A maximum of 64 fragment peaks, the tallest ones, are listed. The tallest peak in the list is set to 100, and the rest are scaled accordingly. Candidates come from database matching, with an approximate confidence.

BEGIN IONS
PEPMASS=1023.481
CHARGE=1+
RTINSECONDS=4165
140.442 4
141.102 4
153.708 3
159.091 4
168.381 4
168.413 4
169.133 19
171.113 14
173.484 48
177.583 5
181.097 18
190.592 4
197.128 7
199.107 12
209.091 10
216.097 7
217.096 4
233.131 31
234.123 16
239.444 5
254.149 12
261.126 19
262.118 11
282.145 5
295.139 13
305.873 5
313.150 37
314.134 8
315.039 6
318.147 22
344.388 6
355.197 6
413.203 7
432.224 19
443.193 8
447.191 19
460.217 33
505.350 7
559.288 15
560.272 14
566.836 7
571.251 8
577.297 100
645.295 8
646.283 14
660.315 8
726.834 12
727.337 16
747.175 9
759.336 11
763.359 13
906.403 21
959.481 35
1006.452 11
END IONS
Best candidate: M[Oxidation]IGEPTNFV - almost certain, 99%
Molecular formula: C45H70N10O15S | Theoretical neutral mass: 1022.4743 Da | Protein match: CDC42 small effector protein 2 (CDC42SE2, Q9NRR3) | Residues: 28-36 | Species: Homo sapiens | Neutral mass: 1022.474 Da | Order not shown by the fragments: M1-I2, P5-T6
What each peak is: 197.128 b2-CH4SO, 233.131 a2, 254.149 b3-CH4SO, 261.126 b2, 295.139 int PTN-H2O, 313.150 int PTN, 318.147 b3, 447.191 b4, 460.217 int PTNF, 559.288 y5-H2O, 560.272 y5-NH3, 577.297 y5, 645.295 b6, 759.336 b7, 763.359 y7, 906.403 b8, 959.481 precursor-CH4SO, 1006.452 precursor-NH3

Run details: Species: Homo sapiens. Experimental condition: run type: fraction series; strain: SK-N-MC expressing HLA-A*02:01; material: cells; health: Ewing sarcoma; treatment: untreated; extract: HLA class I peptides (bb7.2 immunoprecipitation); fraction: 1. Protease digestion: not performed. Spectra were acquired on Orbitrap Fusion.